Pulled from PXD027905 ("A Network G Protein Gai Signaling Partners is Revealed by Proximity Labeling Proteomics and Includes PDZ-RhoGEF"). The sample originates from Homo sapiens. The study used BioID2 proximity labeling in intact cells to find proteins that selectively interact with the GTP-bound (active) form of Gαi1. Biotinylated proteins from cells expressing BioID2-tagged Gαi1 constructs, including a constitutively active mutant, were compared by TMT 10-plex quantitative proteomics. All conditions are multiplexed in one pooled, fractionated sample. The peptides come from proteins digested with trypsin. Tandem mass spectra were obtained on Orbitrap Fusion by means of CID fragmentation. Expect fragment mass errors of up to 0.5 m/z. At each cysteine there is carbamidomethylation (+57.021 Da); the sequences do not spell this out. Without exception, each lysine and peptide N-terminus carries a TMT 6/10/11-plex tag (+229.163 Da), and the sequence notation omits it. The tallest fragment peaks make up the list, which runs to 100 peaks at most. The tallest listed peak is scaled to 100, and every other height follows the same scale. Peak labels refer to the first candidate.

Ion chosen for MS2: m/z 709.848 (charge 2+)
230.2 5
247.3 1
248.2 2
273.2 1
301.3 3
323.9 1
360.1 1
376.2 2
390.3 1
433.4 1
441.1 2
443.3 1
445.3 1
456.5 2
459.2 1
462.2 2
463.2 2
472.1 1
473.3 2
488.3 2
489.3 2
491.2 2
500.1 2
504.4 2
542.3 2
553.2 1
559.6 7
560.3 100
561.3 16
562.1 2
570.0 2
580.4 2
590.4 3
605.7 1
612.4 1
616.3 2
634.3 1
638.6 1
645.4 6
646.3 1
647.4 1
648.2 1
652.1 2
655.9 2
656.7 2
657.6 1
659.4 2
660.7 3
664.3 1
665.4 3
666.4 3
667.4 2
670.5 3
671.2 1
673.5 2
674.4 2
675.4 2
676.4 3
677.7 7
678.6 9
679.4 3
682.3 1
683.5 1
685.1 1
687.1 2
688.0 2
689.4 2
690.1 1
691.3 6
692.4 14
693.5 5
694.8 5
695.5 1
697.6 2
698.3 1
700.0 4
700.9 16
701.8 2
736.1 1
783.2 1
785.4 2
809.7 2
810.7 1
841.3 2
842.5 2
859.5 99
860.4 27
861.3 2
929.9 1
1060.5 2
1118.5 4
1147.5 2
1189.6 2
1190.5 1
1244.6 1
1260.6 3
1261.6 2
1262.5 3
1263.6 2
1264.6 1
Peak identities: 859.5: y9; 1118.5: y12; 301.3: b1; 560.3: b4; 1147.5: b11; 473.3: y4-NH3; 842.5: y9-NH3; 542.3: b4-H2O; 700.9: parent-H2O++; 561.3: b4 13C; 860.4: y9 13C
Call: ASGDPGASGMSPR, 98%
PTMs: only the fixed ones
Chemical formula: C54[13C]4H96N17[15N]O21S
Backbone bonds with an ion: 3 of 12
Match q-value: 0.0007
Protein's organism: Homo sapiens
Order taken from the database: S2-D4, P5-S11, P12-R13